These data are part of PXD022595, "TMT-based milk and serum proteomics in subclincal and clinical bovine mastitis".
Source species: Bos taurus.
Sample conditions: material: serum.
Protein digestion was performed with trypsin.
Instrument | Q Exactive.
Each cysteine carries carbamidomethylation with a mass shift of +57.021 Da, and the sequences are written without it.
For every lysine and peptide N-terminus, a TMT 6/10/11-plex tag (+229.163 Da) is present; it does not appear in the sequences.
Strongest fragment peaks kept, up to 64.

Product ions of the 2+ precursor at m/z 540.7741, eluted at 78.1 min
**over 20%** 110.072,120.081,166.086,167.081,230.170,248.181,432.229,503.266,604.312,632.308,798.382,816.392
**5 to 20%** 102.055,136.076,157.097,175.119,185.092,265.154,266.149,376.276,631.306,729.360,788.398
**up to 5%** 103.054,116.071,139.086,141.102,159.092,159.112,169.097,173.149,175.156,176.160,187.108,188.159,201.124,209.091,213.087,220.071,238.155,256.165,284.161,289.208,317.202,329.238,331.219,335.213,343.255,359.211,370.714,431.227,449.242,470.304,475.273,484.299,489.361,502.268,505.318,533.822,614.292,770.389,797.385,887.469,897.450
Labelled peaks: 166.086 y1; 265.154 y2; 449.242 y4; 317.202 b1; 432.229 b2; 503.266 b3; 632.308 b4; 729.360 b5; 816.392 b6; 431.227 y4-H2O; 631.306 y6-H2O; 614.292 b4-H2O; 798.382 b6-H2O; 897.450 b7-H2O; 289.208 a1; 475.273 a3; 604.312 a4; 788.398 a6; 157.097 int PS-CO; 159.112 int SV-CO; 167.081 int PS-H2O; 169.097 int SV-H2O; 185.092 int PS; 187.108 int SV; 266.149 int PSV-H2O; 284.161 int PSV; 102.055 immonium E; 120.081 immonium F; 230.170 whole tag
ID: SDAEPSVF - 99%
PTMs: only the fixed ones | Chemical formula: C45[13C]4H74N9[15N]O17 | Calculated monoisotopic mass: 1079.5338 Da | Precursor mass error: -0.1 ppm | Share of listed intensity explained: 79% | Cleavages seen: 7 of 7 | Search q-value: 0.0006 | From protein: IGK protein (IGK, Q05B55) | Organism: Bos taurus | Observed mass: 1079.534 Da | Residues whose order the peaks leave open: none